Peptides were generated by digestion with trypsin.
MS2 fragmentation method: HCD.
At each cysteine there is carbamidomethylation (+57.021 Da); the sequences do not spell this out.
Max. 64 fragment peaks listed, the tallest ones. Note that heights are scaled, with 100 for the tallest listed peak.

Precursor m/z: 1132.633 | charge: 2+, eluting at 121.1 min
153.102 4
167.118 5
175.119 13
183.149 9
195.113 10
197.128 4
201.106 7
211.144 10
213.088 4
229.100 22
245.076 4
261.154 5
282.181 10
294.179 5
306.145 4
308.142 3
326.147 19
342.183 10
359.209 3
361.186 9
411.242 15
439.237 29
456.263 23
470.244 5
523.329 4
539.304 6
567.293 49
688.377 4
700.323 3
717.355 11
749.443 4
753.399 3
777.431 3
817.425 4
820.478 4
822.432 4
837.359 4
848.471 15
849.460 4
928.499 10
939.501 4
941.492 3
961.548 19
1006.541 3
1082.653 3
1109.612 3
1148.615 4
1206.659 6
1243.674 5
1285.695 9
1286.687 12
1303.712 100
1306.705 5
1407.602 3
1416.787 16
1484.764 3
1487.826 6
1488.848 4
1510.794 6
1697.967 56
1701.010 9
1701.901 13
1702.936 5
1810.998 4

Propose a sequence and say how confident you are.
PPMLQPLALPPGLSVHQALER
Certainty: 99%

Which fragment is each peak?
167.118 is a2 | 175.119 is y1 | 183.149 is int(PL-CO) | 195.113 is b2 | 201.106 is int(PM-CO) | 211.144 is int(PL) | 229.100 is int(PM) | 282.181 is int(PLA) | 308.142 is b3-H2O | 342.183 is int(PML) | 411.242 is a4 | 439.237 is b4 | 470.244 is int(PMLQ) | 539.304 is a5 | 567.293 is b5 | 753.399 is y6 | 777.431 is b7 | 820.478 is a8 | 848.471 is b8 | 939.501 is y8 | 961.548 is b9 | 1109.612 is y10 | 1206.659 is y11 | 1285.695 is y12-H2O | 1286.687 is y12-NH3 | 1303.712 is y12 | 1416.787 is y13 | 1487.826 is y14 | 1697.967 is y16

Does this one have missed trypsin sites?
No site was missed.

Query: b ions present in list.
b2, b4, b5, b7, b8 and b9.

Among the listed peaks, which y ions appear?
y1, y6, y8, y10, y11, y12, y13, y14 and y16.